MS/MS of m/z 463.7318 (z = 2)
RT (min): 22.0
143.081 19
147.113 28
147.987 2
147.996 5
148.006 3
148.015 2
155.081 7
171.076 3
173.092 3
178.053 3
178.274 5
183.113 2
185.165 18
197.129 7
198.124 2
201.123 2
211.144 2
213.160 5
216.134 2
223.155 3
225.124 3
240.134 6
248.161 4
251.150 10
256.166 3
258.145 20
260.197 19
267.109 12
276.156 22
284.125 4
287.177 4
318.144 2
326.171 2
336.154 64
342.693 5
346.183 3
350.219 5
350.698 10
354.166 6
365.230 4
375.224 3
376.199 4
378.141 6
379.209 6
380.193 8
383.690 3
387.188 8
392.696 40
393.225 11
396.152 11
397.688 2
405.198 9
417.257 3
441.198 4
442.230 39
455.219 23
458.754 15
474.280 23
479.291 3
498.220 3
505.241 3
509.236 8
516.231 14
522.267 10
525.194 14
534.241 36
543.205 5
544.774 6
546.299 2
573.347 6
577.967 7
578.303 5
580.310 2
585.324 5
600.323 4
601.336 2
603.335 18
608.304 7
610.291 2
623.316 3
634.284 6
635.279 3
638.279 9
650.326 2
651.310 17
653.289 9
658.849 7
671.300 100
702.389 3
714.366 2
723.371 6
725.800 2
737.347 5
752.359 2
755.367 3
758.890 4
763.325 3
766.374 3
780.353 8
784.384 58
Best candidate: [+43.0058]-VLHEEEK [90%]
Elemental formula: C39H63N11O15; Mass error: -1.6 ppm; Share of listed intensity explained: 60%; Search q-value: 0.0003; Measured neutral mass: 925.449 Da
Fragment ions: y1 +K at 147.113, y2 +E at 276.156, y3 +E at 405.198, y4 +E at 534.241, y5 +H at 671.300, y5(2+) at 336.154, y6 +L at 784.384, y6(2+) at 392.696, b1 +[+43.0058]-V at 143.081, b2 +L at 256.166, b3 +H at 393.225, b4 +E at 522.267, b5 +E at 651.310, b6 +E at 780.353, y2-18 at 258.145, y3-18 at 387.188, y4-18 at 516.231, y5-18 at 653.289, y6-18 at 766.374, y6-18(2+) at 383.690, a3 at 365.230, a5 at 623.316, a6 at 752.359, precursor-17(2+) at 455.219, int(LH-28) at 223.155, int(LH) at 251.150, int(HE) at 267.109, int(HEE-18) at 378.141, int(LHE) at 380.193, int(HEE) at 396.152, int(LHEE) at 509.236, int(HEEE) at 525.194

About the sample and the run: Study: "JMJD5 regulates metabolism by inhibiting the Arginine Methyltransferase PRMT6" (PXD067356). Species listed for the study: Homo sapiens and Mus musculus. The study asks how the dioxygenase JMJD5 acts on its targets and identifies arginine hydroxylation of ISY1, which then inhibits PRMT6. These runs analyse ISY1 in the presence of wild-type or catalytically dead JMJD5, in triplicate, presumably to detect the JMJD5-dependent hydroxylation. Sample details: genotype: JMJD5 catalytically dead mutant. Protease: trypsin. Spectra were acquired by HCD fragmentation; the instrument was Orbitrap Fusion Lumos.